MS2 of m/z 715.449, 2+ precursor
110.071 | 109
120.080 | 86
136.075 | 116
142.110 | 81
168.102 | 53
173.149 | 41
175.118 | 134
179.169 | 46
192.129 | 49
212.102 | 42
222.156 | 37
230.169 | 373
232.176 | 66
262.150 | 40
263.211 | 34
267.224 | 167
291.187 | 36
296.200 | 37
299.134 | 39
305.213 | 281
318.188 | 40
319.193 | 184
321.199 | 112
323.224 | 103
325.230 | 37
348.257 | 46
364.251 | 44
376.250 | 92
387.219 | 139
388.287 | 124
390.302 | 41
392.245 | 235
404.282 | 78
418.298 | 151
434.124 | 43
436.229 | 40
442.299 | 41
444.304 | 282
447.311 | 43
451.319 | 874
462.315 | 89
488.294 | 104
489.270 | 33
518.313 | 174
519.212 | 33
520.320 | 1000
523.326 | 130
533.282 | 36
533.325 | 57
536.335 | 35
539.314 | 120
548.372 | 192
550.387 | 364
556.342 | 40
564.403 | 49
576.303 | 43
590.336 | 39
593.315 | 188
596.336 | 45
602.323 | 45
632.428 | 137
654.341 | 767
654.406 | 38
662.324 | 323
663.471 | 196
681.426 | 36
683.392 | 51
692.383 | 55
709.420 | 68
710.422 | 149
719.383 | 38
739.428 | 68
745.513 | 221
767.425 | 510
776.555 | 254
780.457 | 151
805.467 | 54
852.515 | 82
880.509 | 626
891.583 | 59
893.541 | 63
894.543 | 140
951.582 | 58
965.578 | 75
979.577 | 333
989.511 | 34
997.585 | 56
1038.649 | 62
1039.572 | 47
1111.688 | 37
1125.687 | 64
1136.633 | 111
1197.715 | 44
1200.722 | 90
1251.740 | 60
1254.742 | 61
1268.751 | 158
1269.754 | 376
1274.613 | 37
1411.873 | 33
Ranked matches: {"(+304.21)-SFDLLVK(+304.21)": "secure"}
Modified residues: a TMTpro tag on the N-terminus and a TMTpro tag on K7
Chemical formula: C55[13C]14H114N10[15N]4O17
Explained intensity: 38%
Protein: Calcyclin-binding protein (Cacybp, Q9CXW3)
Species: Mus musculus
Order not shown by the fragments: none
Assignments:
m/z 451.32: y1
m/z 550.39: y2
m/z 663.47: y3
m/z 776.56: y4
m/z 891.58: y5
m/z 1038.65: y6
m/z 392.25: b1
m/z 539.31: b2
m/z 654.34: b3
m/z 767.43: b4
m/z 880.51: b5
m/z 979.58: b6
m/z 364.25: a1
m/z 739.43: a4
m/z 852.52: a5
m/z 951.58: a6
m/z 489.27: internal FDLL
m/z 120.08: imm F
m/z 305.21: intact tag

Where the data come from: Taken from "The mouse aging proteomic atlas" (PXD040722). Sampled organism(s): Mus musculus. Conditions of this sample: strain: C57BL/6J; genotype: wild type; mixed in run: ages 6, 15, 24 and 30 months. Digestion enzyme: trypsin. Instrument used: Orbitrap Fusion Lumos.